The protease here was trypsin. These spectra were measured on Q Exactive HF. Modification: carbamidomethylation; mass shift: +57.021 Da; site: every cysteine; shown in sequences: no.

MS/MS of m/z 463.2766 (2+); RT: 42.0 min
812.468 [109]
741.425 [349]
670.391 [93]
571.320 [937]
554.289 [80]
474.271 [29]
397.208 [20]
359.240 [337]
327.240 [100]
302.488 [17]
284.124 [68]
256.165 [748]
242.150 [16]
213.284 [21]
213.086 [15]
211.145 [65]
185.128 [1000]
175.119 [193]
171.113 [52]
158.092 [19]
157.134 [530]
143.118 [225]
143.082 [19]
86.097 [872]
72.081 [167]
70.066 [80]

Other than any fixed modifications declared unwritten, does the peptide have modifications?
No, nothing to report.

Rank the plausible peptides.
LAAVPDALR (firm)

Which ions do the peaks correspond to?
70.07 [Imm-P], 72.08 [Imm-V], 86.10 [Imm-L/I], 143.08 [int AA], 143.12 [int AV-CO], 157.13 [a2+], 158.09 [y1-NH3+], 171.11 [int AV], 175.12 [y1+], 185.13 [b2+], 213.09 [int PD], 242.15 [int AAV], 256.17 [b3+], 284.12 [int PDA], 359.24 [y3+], 397.21 [int PDAL], 474.27 [y4+], 554.29 [y5-NH3+], 571.32 [y5+], 670.39 [y6+], 741.43 [y7+], 812.47 [y8+]

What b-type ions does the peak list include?
b2 and b3.

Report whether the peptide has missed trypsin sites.
Missed sites: 0.